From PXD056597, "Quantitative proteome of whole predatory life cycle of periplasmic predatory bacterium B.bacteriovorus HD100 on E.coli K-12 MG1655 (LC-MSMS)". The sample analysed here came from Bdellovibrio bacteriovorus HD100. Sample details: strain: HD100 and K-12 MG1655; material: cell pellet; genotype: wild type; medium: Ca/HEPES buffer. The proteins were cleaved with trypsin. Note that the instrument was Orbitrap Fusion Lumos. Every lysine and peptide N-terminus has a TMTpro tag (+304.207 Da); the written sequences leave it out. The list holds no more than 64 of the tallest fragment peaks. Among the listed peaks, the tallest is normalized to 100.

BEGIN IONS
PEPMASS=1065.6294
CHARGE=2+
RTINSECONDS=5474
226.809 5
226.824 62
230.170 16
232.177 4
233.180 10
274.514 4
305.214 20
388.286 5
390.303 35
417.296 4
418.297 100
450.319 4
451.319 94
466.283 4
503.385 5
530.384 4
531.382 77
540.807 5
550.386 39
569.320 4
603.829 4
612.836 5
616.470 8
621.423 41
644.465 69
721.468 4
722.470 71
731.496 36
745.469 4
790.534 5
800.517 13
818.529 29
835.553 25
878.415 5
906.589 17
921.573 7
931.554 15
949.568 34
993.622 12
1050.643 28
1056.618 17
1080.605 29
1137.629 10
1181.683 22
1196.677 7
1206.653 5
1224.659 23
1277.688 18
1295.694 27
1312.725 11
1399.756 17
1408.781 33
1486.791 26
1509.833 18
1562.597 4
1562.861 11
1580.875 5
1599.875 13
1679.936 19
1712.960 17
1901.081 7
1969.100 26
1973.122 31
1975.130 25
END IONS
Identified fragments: [(451.319, "y1"), (550.386, "y2"), (621.423, "y3"), (722.470, "y4"), (835.553, "y5"), (906.589, "y6"), (993.622, "y7"), (1050.643, "y8"), (1181.683, "y9"), (1312.725, "y10"), (1399.756, "y11"), (1486.791, "y12"), (1599.875, "y13"), (1712.960, "y14"), (418.297, "b1"), (531.382, "b2"), (644.465, "b3"), (731.496, "b4"), (818.529, "b5"), (949.568, "b6"), (1080.605, "b7"), (1137.629, "b8"), (1224.659, "b9"), (1295.694, "b10"), (1408.781, "b11"), (1509.833, "b12"), (1580.875, "b13"), (1679.936, "b14"), (800.517, "b5-H2O"), (931.554, "b6-H2O"), (1206.653, "b9-H2O"), (1277.688, "b10-H2O"), (1562.861, "b13-H2O"), (390.303, "a1"), (503.385, "a2"), (616.470, "a3"), (790.534, "a5"), (921.573, "a6"), (1056.618, "p-H2O(2+)"), (305.214, "whole tag")]
Ranked matches:
  ILLSSMMGSAITAVK: 99%
Formula: C82[13C]14H170N18[15N]4O26S2 | Calculated monoisotopic mass: 2129.2449 Da | Mass error: -0.3 ppm | Matched intensity: 81% | Cleavages seen: 14 of 14 | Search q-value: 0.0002 | Protein: DNA-directed RNA polymerase subunit alpha (rpoA, Q6MJ36) | Organism: Bdellovibrio bacteriovorus | Precursor neutral mass: 2129.244 Da